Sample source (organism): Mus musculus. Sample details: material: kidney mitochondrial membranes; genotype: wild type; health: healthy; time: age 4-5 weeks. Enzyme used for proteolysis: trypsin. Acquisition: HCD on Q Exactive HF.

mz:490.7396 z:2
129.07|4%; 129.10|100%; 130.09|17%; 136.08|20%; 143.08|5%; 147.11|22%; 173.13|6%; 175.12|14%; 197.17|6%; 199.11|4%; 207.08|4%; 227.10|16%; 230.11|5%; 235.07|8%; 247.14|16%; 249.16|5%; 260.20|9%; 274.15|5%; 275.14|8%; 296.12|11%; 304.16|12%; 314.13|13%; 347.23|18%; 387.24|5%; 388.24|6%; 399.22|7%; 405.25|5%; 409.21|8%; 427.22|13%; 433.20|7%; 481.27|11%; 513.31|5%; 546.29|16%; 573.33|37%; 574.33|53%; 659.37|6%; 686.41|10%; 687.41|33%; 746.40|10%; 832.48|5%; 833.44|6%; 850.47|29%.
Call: M(ox)SSILEER - high
Modifications: oxidation on M1; Monoisotopic mass: 979.4644 Da; Error: +0.2 ppm; Backbone bonds with an ion: 7 of 7; Source protein: ATP synthase F(1) complex subunit alpha, mitochondrial (Atp5f1a, Q03265); Species: Mus musculus; Order taken from the database: none
Explained peaks: 546.29 (y4), 175.12 (y1), 304.16 (y2), 746.40 (y6), 235.07 (b2), 433.20 (y3), 659.37 (y5), 833.44 (y7), 207.08 (a2)
Probably mixed in: KYLPESLK (2+, m/z 489.29): 147.11 (y1), 260.20 (y2), 347.23 (y3), 405.25 (b3), 573.33 (y5), 686.41 (y6)